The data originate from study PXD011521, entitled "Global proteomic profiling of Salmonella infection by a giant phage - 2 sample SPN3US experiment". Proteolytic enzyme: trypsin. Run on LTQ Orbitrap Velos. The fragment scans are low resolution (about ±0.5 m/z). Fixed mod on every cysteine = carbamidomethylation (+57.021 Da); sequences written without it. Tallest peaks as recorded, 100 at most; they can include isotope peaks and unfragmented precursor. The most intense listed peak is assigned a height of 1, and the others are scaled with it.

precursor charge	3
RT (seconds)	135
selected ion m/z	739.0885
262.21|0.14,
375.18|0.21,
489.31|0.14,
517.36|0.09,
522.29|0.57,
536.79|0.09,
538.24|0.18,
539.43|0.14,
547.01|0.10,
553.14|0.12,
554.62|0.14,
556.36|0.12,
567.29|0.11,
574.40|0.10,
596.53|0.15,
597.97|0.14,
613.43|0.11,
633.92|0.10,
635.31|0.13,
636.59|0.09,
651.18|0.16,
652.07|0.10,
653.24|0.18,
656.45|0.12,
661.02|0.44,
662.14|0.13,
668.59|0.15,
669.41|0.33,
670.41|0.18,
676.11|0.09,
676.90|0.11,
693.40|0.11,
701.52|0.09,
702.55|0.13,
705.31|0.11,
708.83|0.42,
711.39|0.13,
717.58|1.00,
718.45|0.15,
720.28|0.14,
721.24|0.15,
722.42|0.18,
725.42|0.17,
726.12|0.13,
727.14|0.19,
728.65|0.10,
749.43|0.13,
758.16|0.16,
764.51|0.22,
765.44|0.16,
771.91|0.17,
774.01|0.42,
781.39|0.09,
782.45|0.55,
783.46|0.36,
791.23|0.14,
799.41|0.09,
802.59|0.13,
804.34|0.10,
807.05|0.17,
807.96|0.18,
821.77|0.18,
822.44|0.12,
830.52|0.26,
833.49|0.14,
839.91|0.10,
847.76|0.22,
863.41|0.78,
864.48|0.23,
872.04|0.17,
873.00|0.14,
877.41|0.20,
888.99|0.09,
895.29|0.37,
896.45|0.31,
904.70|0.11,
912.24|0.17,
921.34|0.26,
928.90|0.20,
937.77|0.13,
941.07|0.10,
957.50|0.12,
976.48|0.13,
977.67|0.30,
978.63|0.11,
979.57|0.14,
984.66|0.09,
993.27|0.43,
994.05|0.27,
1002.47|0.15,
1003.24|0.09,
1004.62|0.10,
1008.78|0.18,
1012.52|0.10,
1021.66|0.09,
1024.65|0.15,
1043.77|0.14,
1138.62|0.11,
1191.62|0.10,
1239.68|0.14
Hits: {"LVETLLLIENTINNIFIDK": "99%"}
Formula: C102H171N23O31
Calculated mass: 2214.2511 Da
Mass error: -3.4 ppm
Share of listed intensity explained: 39%
Bonds covered: 14 of 18
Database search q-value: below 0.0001
Peak annotations: 375.18 y3, 522.29 y4, 538.24 b5-H2O, 556.36 b5, 596.53 y10²⁺, 635.31 y5, 661.02 y11²⁺, 669.41 b6, 670.41 b6 13C, 676.90 b12²⁺, 717.58 y12²⁺, 749.43 y6, 774.01 y13²⁺, 782.45 b7, 783.46 b7 13C, 830.52 y14²⁺, 863.41 y7, 864.48 y7 13C, 937.77 y16²⁺, 976.48 y8, 977.67 b17²⁺, 1024.65 b9, 1138.62 b10, 1191.62 y10, 1239.68 b11